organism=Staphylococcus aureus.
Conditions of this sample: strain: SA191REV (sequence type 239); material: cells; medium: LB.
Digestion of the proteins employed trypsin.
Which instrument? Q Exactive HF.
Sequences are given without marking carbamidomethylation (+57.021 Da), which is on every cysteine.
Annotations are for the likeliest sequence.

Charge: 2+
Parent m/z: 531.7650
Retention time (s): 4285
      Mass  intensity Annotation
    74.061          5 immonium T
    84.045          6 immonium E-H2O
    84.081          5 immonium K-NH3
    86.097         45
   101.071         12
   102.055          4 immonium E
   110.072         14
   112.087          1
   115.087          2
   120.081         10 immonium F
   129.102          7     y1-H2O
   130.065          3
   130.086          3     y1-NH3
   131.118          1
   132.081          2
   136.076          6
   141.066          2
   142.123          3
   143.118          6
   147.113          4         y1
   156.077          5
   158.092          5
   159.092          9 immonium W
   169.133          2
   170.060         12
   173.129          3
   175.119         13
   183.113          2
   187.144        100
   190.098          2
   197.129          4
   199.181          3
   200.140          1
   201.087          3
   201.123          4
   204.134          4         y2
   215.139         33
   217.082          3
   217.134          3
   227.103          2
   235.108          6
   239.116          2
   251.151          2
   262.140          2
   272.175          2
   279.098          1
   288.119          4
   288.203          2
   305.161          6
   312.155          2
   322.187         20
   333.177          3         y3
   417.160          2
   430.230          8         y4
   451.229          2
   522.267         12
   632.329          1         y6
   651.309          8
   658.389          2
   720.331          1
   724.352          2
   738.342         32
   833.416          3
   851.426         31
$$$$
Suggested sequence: WPFTTPEGK
Certainty: 90%
Modified residues: none | Chemical formula: C51H71N11O14 | Theoretical neutral mass: 1061.5182 Da | Mass error: -2.6 ppm | Share of listed intensity explained: 14% | Bonds covered: 5 of 8 | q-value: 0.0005 | Precursor neutral mass: 1061.515 Da